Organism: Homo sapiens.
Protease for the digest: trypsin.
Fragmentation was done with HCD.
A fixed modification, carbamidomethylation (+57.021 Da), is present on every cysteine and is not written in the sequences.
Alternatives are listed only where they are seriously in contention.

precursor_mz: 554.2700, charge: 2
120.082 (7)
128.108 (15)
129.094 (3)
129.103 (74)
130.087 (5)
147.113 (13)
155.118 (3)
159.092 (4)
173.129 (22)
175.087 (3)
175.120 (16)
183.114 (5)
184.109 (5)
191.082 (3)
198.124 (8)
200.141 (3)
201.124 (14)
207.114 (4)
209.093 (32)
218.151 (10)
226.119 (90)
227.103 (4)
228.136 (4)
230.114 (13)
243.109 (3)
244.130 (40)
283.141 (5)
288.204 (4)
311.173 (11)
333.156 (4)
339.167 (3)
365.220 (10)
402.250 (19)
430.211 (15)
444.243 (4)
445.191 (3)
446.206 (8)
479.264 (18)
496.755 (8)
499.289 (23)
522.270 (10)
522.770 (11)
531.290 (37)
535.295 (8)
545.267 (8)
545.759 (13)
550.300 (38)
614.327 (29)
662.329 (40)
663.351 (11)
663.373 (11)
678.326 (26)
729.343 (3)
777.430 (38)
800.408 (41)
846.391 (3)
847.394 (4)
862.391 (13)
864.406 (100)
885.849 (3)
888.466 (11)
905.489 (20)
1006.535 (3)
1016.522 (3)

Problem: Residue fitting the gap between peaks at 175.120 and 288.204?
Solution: The observed gap, 113.084, agrees with the residue mass of leucine or isoleucine (L/I), 113.084.

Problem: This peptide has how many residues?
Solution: Residues: 8.

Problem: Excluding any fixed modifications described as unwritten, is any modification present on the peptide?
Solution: Yes, oxidation on M4.

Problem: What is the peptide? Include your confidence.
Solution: DKWM[+15.9949]ENLR
Estimated confidence: confident

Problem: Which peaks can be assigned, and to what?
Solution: y1 = 175.12 | y2 = 288.20 | y3 = 402.25 | y4 = 531.29 | y5 = 678.33 | y6 = 864.41 | y7^2+ = 496.76 | b2 = 244.13 | b3 = 430.21 | y5-64 = 614.33 | y6-64 = 800.41 | y6-18 = 846.39 | b2-18 = 226.12 | b2-17 = 227.10 | precursor-64^2+ = 522.27 | precursor-18^2+ = 545.27 | precursor-17^2+ = 545.76 | Imm-W = 159.09 | precursor-64^2+ iso1 = 522.77

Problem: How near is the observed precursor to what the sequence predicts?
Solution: Computed m/z 554.2662, giving +6.8 ppm error.

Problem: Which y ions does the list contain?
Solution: y1, y2, y3, y4, y5, y6 and y7.